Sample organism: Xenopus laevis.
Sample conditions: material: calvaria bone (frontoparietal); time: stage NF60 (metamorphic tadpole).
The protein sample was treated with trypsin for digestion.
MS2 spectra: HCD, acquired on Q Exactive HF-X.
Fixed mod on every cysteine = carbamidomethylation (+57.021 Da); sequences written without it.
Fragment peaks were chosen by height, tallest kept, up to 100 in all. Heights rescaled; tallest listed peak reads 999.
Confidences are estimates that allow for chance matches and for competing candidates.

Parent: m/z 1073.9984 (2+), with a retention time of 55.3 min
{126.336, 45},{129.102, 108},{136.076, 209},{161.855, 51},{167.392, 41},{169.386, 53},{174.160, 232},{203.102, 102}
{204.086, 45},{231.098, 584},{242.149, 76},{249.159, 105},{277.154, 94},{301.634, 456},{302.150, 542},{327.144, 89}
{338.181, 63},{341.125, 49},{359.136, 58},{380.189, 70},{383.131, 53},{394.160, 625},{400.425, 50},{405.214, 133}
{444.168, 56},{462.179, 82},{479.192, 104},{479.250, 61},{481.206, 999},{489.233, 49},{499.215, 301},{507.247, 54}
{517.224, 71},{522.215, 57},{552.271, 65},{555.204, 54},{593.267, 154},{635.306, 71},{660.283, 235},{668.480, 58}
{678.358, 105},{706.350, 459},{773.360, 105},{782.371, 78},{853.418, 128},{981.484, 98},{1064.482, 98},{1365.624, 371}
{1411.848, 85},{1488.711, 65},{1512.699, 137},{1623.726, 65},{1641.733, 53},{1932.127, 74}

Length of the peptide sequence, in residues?
Length: 18 residues.

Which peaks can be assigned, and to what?
302.150  y(2) +PW
462.179  y(3) +C
660.283  y(5) +PT
773.360  y(6) +L
1365.624  y(12)
1512.699  y(13) +F
231.098  b(2) +TE
394.160  b(3) +Y
507.247  b(4) +I
635.306  b(5) +Q
782.371  b(6) +F
444.168  y(3)-H2O
1623.726  y(14)-NH3
489.233  b(4)-H2O
203.102  a(2)
479.250  a(4)
338.181  internal SHL
341.125  internal PTC-H2O
359.136  internal PTC
405.214  internal YIQ
593.267  internal PEAASH
136.076  imm. Y

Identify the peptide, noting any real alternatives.
TEYIQFPEAASHLPTCPW [99%]

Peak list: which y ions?
y2, y3, y5, y6, y12 and y13.

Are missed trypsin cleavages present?
Missed cleavages: none.

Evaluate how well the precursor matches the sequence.
m/z (calc) = 1073.9988; error = -0.3 ppm.

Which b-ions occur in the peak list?
b2, b3, b4, b5 and b6.